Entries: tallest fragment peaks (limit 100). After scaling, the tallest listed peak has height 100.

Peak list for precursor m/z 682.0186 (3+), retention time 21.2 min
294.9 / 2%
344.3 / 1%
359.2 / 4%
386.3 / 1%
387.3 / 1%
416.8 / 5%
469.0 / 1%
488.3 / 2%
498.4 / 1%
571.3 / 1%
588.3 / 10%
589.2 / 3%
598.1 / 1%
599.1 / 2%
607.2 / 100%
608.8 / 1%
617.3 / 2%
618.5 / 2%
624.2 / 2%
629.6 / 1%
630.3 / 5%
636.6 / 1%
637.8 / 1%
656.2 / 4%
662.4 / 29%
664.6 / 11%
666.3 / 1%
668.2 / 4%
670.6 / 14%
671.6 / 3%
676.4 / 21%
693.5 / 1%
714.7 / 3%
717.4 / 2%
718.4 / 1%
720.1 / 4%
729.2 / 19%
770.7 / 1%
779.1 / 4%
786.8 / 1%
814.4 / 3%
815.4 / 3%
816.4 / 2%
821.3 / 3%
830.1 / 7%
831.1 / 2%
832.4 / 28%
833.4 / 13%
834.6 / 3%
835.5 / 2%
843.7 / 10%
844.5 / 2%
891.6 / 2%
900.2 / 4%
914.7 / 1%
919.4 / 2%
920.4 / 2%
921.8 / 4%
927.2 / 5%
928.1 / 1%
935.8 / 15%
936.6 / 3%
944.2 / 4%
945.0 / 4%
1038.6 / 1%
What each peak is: 617.3 y5, 607.2 y9^2, 664.6 y10^2, 729.2 y11^2, 830.1 y13^2, 588.3 b3, 294.9 b3^2, 832.4 b5, 416.8 b5^2, 779.1 b10^2, 843.7 b11^2, 900.2 b12^2, 935.8 b13^2, 814.4 b5-18, 815.4 b5-17, 676.4 p-18^3, 589.2 b3+i, 816.4 b5-17+i, 833.4 b5+i
Best hit: [+229.1629]-RSDEDYLYREELAR
Assignment confidence: 99%
Molecular formula: C85[13C]4H139N24[15N]O30; Monoisotopic mass: 2043.0224 Da; Precursor error: +5.6 ppm; Cleavages seen: 9 of 13; Measured neutral mass: 2043.034 Da

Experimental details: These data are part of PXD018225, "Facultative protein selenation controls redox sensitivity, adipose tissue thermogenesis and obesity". Species: Mus musculus. The protease here was trypsin. Instrument = LTQ Orbitrap Velos; fragmentation = CID. Fragments were measured at unit resolution, so match them within 0.5 m/z.